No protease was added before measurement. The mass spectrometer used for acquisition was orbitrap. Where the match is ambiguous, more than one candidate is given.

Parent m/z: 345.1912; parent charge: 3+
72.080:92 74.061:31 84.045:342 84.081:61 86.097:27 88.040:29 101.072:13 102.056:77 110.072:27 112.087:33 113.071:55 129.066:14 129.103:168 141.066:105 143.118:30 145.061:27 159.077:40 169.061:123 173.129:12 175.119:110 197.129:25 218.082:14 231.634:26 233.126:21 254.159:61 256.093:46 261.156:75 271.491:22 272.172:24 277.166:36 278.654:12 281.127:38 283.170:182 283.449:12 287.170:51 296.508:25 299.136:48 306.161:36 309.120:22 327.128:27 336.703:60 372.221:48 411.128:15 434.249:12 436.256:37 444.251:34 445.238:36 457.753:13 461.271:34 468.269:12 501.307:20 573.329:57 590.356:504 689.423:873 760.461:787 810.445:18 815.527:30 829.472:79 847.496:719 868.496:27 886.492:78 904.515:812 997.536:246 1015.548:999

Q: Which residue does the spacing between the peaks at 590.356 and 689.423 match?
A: gap=99.067; residue=valine (V); residue mass=99.068

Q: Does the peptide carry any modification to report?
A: No modification to report.

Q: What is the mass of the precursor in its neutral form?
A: The expression (m/z − 1.00728) × 3 evaluates to 1032.552 Da.

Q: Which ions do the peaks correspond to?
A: 175.12 y_1; 306.16 y_2; 231.63 y_3(2+); 590.36 y_4; 689.42 y_5; 760.46 y_6; 254.16 y_6(3+); 847.50 y_7; 283.17 y_7(3+); 904.52 y_8; 445.24 y_3-17; 573.33 y_4-17; 287.17 y_4-17(2+); 336.70 y_5-17(2+); 372.22 y_6-17(2+); 444.25 y_8-17(2+); 169.06 b_2-18; 256.09 b_3-18; 327.13 b_4-18; 102.06 a_1; 159.08 a_2; 145.06 int. GS; 72.08 imm. V; 84.05 imm. E-18; 84.08 imm. K-17; 112.09 imm. R-17

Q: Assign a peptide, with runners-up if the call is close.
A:
1. EGSAVKRMR (confident, 99%)